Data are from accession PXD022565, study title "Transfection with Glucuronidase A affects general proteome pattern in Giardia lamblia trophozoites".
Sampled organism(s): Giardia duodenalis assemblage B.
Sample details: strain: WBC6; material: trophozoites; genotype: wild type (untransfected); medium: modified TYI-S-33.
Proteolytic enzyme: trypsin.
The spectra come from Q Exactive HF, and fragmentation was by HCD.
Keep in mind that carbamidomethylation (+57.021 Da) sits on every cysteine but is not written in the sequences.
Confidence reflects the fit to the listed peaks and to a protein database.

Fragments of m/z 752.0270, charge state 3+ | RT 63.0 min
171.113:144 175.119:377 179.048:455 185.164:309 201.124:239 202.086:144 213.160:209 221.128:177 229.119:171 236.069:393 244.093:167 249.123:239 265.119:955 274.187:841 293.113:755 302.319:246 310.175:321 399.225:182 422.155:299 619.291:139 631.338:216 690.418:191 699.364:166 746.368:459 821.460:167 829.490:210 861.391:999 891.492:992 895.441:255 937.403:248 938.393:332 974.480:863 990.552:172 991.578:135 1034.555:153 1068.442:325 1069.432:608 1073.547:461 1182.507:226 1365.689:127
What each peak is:
mz,ion
175.119,y1
274.187,y2
631.338,y5
746.368,y6
861.391,y7
974.480,y8
1073.547,y9
937.403,b8
1068.442,b9
Match: NGDYKDLMMIVLDDEIDVR - confident
Mass error: -2.9 ppm
Matched intensity: 34%
Bonds covered: 9 of 18
Protein's organism: Giardia duodenalis